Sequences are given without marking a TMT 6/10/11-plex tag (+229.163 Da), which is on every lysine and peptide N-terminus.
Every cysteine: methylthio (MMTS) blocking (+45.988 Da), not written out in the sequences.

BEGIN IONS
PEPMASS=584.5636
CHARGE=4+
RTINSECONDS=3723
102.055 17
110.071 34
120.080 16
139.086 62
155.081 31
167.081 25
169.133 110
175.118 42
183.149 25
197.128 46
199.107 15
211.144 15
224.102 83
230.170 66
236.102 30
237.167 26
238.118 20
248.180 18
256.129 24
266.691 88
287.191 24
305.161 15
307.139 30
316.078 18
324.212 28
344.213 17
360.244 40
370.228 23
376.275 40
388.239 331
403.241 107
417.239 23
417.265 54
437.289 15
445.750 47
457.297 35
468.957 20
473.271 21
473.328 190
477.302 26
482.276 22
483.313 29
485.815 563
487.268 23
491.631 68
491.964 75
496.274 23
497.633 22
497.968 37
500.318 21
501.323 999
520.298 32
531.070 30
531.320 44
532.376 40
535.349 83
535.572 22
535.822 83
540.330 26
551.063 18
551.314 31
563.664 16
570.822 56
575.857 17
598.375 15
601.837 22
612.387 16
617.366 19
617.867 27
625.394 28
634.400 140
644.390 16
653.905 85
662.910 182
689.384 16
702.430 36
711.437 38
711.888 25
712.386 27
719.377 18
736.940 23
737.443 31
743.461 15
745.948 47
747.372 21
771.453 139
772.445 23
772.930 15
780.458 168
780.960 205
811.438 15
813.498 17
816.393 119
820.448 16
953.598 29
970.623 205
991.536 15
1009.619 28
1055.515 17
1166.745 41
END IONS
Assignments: 175.118 y(1) +R, 532.376 y(2) +K, 266.691 y(2)^2, 437.289 y(5)^2 +IVE, 970.623 y(6) +P, 485.815 y(6)^2, 324.212 y(6)^3, 535.349 y(7)^2 +V, 1166.745 y(8) +P, 634.400 y(9)^2 +T, 662.910 y(10)^2 +G, 711.437 y(11)^2 +P, 287.191 b(1) +G, 388.239 b(2) +T, 501.323 b(3) +I, 598.375 b(4) +P, 747.372 b(5) +C, 644.390 y(3)-NH3, 743.461 y(4)-NH3, 953.598 y(6)-NH3, 477.302 y(6)-NH3^2, 625.394 y(9)-H2O^2, 653.905 y(10)-H2O^2, 702.430 y(11)-H2O^2, 745.948 y(12)-H3PO4^2, 820.448 y(13)-H3PO4^2, 370.228 b(2)-H2O, 483.313 b(3)-H2O, 816.393 b(6)-H3PO4, 360.244 a(2), 473.328 a(3), 719.377 a(5), 155.081 internal-PG, 169.133 internal-PV-CO, 183.149 internal-IP-CO, 197.128 internal-PV, 199.107 internal-TP, 211.144 internal-IP, 238.118 internal-PGT-H2O, 256.129 internal-PGT, 102.055 Imm-E, 230.170 whole tag
Best match: GTIPCS(+79.97)PGTPVPIVEKR [favoured]; GTIPCSPGT(+79.97)PVPIVEKR [outside chance]
Protein match: Xin actin-binding repeat-containing protein 2 (Xirp2, Q4U4S6)
Position in protein: 2935-2951

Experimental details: Sample: Mus musculus. Experimental condition: strain: C57BL/6J; material: quadriceps muscle; extract: TiO2 phosphopeptide enrichment (acetyl-lysine flow-through); sex: female; mixed groups: young, aged, aged + Corylin, pooled reference. Protease: trypsin. The instrument used was Orbitrap Fusion Lumos.